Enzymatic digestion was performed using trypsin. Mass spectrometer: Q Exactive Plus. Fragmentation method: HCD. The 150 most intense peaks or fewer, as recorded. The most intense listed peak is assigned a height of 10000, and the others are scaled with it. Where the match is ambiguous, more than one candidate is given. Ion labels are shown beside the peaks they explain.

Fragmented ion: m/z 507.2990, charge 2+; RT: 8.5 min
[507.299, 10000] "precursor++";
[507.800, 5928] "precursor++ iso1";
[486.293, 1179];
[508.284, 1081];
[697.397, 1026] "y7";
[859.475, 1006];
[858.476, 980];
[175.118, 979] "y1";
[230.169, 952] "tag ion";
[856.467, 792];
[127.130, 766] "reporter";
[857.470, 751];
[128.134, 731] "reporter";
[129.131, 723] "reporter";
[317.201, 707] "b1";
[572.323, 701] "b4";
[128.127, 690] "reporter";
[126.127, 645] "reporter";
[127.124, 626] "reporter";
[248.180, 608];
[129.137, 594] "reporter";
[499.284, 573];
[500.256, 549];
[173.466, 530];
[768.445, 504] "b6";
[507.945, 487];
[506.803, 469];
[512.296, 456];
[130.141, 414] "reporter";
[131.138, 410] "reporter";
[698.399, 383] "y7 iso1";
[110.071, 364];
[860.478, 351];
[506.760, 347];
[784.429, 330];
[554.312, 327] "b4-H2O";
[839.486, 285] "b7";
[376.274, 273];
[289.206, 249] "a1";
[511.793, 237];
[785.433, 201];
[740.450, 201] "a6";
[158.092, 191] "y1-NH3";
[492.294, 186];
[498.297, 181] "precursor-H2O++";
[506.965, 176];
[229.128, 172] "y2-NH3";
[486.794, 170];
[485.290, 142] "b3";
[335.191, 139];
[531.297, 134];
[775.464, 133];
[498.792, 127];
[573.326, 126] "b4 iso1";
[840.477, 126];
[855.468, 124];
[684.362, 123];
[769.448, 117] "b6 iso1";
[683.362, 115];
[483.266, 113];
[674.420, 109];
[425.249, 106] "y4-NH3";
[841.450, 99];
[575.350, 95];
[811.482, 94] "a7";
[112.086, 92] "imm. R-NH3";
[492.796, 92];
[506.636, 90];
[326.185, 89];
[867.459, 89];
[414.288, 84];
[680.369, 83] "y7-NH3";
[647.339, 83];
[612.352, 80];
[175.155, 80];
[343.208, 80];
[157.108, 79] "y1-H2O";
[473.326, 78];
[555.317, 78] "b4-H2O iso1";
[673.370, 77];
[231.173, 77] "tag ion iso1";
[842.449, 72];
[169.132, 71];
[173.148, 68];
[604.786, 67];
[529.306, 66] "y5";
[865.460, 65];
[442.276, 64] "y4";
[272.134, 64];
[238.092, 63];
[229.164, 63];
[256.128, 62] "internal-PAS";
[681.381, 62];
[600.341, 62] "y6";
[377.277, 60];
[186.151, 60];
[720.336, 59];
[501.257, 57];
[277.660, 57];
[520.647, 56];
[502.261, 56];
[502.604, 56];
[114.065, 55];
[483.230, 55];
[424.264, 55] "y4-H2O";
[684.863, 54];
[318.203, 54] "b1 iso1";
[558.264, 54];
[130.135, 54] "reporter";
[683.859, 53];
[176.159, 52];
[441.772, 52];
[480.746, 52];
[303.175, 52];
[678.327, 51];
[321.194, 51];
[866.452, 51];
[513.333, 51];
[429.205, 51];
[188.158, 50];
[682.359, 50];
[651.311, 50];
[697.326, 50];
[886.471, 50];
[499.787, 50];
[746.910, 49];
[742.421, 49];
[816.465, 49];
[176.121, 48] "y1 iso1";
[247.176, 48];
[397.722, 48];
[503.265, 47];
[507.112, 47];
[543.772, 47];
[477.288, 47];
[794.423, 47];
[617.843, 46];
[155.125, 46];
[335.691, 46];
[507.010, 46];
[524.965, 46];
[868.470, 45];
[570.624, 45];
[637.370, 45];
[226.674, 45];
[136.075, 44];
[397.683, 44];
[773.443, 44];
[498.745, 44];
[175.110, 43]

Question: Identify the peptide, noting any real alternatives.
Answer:
* (+229.16)-SPASPVAR, probability 99%

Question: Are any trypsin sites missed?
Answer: No.

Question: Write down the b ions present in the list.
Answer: b1, b3, b4, b6 and b7.